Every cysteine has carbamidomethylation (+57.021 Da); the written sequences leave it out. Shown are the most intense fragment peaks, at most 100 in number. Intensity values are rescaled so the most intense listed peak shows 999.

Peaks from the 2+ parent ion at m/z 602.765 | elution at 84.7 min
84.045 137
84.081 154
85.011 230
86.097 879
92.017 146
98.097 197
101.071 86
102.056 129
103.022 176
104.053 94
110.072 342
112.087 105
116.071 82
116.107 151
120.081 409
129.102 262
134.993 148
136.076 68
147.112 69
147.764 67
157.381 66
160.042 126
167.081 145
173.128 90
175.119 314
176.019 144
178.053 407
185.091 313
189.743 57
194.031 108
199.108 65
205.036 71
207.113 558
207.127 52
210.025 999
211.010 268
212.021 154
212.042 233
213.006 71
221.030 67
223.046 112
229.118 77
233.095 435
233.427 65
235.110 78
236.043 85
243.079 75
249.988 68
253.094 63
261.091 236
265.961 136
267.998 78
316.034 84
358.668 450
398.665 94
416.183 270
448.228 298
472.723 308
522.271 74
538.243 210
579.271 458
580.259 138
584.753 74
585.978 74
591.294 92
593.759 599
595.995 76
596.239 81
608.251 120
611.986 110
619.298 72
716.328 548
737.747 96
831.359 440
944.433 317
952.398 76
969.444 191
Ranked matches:
#1 EMLDHMSWR (confidence 99%)
Chemical formula: C51H77N15O15S2
Calculated mass: 1203.5165 Da
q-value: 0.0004
Order not fixed by the main ion series: S7-W8
Identified fragments: immonium E-H2O at 84.05, immonium L/I at 86.10, a(1) at 102.06, immonium M at 104.05, immonium H at 110.07, immonium R-NH3 at 112.09, y(1) at 175.12, int(LD) at 229.12, a(2) at 233.10, b(2)-H2O at 243.08, int(DH) at 253.09, b(2) at 261.09, y(5)++ at 358.67, y(6)++ at 416.18, y(3) at 448.23, y(7)++ at 472.72, y(8)++ at 538.24, y(4) at 579.27, parent-H2O++ at 593.76, b(5)-H2O at 608.25, y(5) at 716.33, y(6) at 831.36, y(7) at 944.43

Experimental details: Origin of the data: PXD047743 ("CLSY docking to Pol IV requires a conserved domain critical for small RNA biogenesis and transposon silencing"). The material is from Arabidopsis thaliana. Flower tissue immunoprecipitation, methanol/ammonium acetate precipitation, reduction, alkylation, trypsin digestion; Easy-nanoLC-1000 coupled to Q-Exactive Plus, data-dependent acquisition, 160 min gradient. The sample: material: flowers, immunoprecipitated. The protease here was trypsin.